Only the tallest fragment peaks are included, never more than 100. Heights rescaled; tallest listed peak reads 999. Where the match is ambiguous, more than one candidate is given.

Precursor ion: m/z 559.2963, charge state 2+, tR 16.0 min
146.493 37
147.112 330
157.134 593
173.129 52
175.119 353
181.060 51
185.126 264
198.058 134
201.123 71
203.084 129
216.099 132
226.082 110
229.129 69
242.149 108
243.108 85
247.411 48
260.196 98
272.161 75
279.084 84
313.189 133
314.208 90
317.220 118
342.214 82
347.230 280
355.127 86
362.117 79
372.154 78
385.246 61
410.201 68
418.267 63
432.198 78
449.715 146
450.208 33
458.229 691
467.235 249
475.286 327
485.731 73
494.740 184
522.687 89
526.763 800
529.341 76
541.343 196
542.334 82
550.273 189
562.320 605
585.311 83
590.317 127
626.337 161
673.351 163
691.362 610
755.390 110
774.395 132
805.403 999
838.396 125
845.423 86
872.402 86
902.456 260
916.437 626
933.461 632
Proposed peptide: ALQNESGASIK
Match confidence: confident
Also possible: nothing close
Mods: none; Precursor mass error: +0.5 ppm; Matched intensity: 61%; Bond coverage: 9 of 10; Order taken from the database: A1-L2
Peaks accounted for: 805.40: y8; 458.23: y9-H2O 2+; 933.46: y9; 916.44: y9-NH3; 691.36: y7; 562.32: y6; 157.13: a2; 147.11: y1; 475.29: y5; 347.23: y3; 185.13: b2; 467.24: y9 2+; 673.35: y7-H2O; 313.19: b3; 216.10: int. SGA; 242.15: int. LQ; 260.20: y2; 243.11: int. QN; 272.16: int. ASI; 201.12: int. SI; 410.20: b4-NH3; 418.27: y4; 173.13: int. SI-CO

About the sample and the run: The sample analysed here came from Arabidopsis thaliana. The proteins underwent trypsin digestion. For these measurements the instrument was Q Exactive.